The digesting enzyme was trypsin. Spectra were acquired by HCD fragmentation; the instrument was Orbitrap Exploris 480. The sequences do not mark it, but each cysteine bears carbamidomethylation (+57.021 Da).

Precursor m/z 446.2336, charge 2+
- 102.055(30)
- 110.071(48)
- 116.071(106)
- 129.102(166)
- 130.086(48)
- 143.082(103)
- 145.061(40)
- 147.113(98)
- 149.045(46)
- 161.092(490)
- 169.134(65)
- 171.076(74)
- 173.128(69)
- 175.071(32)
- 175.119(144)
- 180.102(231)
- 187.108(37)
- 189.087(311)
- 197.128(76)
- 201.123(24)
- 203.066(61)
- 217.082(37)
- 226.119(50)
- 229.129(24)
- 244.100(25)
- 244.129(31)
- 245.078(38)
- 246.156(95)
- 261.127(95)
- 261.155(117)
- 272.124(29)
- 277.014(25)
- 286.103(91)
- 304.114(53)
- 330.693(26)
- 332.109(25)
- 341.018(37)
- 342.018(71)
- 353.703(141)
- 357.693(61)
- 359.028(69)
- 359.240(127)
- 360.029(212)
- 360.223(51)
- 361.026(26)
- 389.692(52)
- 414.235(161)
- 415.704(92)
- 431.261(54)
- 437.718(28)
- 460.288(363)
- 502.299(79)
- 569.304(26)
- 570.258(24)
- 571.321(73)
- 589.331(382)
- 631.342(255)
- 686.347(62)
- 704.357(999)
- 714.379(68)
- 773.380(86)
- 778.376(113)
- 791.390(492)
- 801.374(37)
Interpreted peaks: 147.113 y1 +K; 261.155 y2 +N; 360.223 y3 +V; 431.261 y4 +A; 502.299 y5 +A; 631.342 y6 +E; 778.376 y7 +M(+15.99); 389.692 y7²⁺; 261.127 b2 +LM(+15.99); 129.102 y1-H2O; 130.086 y1-NH3; 244.129 y2-NH3; 414.235 y4-NH3; 714.379 y7-CH4SO; 357.693 y7-CH4SO²⁺; 197.128 b2-CH4SO; 437.718 prec-NH3²⁺; 102.055 immonium E
Top hit: LM(+15.99)EAAVNK (confident, 99%)
Elemental formula: C37H66N10O13S
Matched intensity: 22%
Cleavages seen: 7 of 7
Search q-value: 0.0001
Measured neutral mass: 890.453 Da
Looks chimeric with: TSDETLAR, charge 2, m/z 446.72; its peaks: 175.119 y1; 189.087 b2; 246.156 y2; 304.114 b3; 359.240 y3; 460.288 y4; 589.331 y5; 704.357 y6; 791.390 y7